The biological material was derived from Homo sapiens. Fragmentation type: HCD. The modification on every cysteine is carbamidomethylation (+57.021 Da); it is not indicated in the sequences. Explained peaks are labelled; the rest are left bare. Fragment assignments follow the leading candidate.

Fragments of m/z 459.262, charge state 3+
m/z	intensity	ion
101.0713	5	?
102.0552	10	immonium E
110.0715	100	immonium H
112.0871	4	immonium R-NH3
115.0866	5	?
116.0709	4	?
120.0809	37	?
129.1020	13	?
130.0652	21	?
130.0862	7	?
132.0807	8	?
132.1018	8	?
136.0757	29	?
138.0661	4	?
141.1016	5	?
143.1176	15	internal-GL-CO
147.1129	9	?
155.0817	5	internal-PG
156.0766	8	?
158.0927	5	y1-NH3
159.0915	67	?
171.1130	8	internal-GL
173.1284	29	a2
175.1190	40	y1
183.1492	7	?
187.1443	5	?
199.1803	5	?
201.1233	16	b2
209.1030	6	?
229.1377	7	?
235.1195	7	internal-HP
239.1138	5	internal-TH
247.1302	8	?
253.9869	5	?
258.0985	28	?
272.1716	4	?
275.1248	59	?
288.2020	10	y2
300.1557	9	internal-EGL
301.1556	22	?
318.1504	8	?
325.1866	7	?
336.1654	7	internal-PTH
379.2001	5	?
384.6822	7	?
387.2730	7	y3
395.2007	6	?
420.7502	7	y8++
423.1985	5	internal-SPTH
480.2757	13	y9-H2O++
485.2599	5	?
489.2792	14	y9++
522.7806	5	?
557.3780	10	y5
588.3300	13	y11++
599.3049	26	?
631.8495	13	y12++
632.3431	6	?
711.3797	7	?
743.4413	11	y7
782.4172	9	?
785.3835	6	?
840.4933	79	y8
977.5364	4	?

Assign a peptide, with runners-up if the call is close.
* ISPTHPGEGLVLR	0.99

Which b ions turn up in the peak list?
b2.

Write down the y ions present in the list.
y1, y2, y3, y5, y7, y8, y9, y11 and y12.

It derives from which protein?
Glucosamine 6-phosphate N-acetyltransferase (GNPNAT1, Q96EK6), residues 30 to 42.